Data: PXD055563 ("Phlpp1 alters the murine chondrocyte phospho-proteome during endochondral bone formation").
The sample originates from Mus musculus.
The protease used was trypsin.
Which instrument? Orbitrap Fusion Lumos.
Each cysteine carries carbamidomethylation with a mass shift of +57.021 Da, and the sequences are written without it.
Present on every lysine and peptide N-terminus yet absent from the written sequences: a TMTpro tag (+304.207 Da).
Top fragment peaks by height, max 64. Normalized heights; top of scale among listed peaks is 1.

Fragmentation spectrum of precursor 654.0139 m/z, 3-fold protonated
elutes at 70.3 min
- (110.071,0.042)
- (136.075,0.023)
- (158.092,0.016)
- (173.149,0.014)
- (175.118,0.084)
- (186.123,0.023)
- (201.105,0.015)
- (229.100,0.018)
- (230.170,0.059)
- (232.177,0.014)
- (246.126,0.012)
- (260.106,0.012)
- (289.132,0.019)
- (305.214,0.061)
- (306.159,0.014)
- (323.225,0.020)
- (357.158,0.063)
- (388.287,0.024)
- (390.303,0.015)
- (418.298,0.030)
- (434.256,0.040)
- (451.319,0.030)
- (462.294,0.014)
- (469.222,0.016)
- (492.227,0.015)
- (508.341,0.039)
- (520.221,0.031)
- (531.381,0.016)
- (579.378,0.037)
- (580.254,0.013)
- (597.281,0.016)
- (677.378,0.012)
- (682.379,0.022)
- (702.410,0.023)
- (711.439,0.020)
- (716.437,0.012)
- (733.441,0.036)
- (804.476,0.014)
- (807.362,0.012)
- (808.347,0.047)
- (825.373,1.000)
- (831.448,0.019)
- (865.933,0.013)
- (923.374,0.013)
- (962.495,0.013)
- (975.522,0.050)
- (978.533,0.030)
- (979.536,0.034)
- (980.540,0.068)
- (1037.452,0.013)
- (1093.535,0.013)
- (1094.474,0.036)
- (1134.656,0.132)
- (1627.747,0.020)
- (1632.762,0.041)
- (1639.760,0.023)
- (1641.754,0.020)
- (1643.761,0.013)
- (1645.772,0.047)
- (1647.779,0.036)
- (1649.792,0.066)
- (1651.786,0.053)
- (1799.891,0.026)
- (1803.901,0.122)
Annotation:
175.118 → y(1) +R
306.159 → y(2) +M
469.222 → y(3) +Y
597.281 → y(4) +Q
825.373 → y(6) +PM
1037.452 → y(8) +PD
1094.474 → y(9) +G
434.256 → b(1) +E
462.294 → b(3)^2 +KG
682.379 → b(7)^2
158.092 → y(1)-NH3
289.132 → y(2)-NH3
580.254 → y(4)-NH3
808.347 → y(6)-NH3
923.374 → y(7)-NH3
201.105 → PM-CO internal
229.100 → PM internal
260.106 → MQ internal
357.158 → PMQ internal
520.221 → PMQY internal
702.410 → KGPD internal
136.075 → imm(Y)
305.214 → whole tag
Rank 1: EKGPDPMQYMR [near certain]
PTMs: only the fixed ones | Elemental formula: C73[13C]14H140N18[15N]4O24S2 | Error: -0.2 ppm | Matched intensity: 55% | Cleavages seen: 8 of 10 | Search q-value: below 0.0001 | Protein match: Collagen alpha-1(II) chain (Col2a1, P28481) | Protein positions: 1230-1240 | Species: Mus musculus | Stretches of unproven order: P4-D5, P6-M7